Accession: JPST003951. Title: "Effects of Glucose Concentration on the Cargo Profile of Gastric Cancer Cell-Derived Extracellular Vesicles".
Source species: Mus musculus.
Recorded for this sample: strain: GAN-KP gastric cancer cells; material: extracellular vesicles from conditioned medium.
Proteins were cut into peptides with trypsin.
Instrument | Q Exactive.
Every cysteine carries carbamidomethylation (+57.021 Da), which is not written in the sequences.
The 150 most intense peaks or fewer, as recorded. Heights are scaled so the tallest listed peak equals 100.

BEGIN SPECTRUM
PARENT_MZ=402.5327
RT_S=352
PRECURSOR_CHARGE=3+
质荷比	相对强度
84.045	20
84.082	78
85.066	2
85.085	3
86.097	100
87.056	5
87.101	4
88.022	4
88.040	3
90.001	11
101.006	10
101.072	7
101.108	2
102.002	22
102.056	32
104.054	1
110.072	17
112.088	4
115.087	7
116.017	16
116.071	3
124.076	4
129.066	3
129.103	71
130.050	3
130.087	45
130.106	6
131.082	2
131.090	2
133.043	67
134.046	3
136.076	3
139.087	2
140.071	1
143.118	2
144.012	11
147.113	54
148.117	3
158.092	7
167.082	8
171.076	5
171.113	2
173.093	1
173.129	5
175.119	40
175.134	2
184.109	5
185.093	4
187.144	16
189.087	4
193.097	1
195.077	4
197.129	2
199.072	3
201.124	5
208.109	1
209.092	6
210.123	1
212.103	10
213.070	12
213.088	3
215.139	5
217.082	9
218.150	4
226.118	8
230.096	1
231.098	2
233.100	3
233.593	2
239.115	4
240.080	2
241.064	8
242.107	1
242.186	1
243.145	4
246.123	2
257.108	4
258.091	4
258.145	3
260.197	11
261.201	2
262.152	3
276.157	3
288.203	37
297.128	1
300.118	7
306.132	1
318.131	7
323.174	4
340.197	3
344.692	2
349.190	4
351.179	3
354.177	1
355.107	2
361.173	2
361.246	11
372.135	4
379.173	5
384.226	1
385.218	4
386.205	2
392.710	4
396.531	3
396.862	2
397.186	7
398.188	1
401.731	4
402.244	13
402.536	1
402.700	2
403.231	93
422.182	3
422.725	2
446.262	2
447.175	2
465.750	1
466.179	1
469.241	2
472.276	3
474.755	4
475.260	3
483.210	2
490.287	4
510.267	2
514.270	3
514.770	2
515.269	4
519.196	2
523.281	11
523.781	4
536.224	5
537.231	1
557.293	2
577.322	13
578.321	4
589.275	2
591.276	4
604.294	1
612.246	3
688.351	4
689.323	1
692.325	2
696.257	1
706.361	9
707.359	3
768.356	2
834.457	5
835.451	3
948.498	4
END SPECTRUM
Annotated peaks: 147.113 y1 | 260.197 y2 | 361.246 y3 | 490.287 y4 | 577.322 y5 | 706.361 y6 | 834.457 y7 | 948.498 y8 | 474.755 y8++ | 523.281 y9++ | 349.190 y9+++ | 258.091 b2 | 372.135 b3 | 129.103 y1-H2O | 130.087 y1-NH3 | 242.186 y2-H2O | 472.276 y4-H2O | 688.351 y6-H2O | 465.750 y8-H2O++ | 514.270 y9-H2O++ | 240.080 b2-H2O | 355.107 b3-NH3 | 242.107 b4-NH3++ | 612.246 b5-NH3 | 306.132 b5-H2O++ | 133.043 a1 | 230.096 a2 | 396.531 precursor-H2O+++ | 402.536 precursor+++ | 300.118 internal SET-H2O | 318.131 internal SET | 340.197 internal PNK | 447.175 internal ESET | 469.241 internal PNKE | 84.045 imm E-H2O | 84.082 imm K-NH3 | 86.097 imm L/I | 87.056 imm N | 101.108 imm K | 102.056 imm E | 85.085 imm K-NH3 13C | 87.101 imm L/I 13C | 130.106 y1-H2O 13C | 131.090 y1-NH3 13C | 134.046 a1 13C | 148.117 y1 13C | 261.201 y2 13C | 396.862 precursor-H2O+++ 13C | 475.260 y8++ 13C | 514.770 y9-H2O++ 13C | 523.781 y9++ 13C | 578.321 y5 13C | 707.359 y6 13C
Possible peptides:
- CPNKESETIK [99%]
Theoretical neutral mass: 1204.5758 Da
Precursor mass error: +0.4 ppm
Matched intensity: 53%
Bond coverage: 9 of 9
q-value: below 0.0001
Protein: Integrin beta-1 (Itgb1, P09055)
Position in protein: 435-444
Species: Mus musculus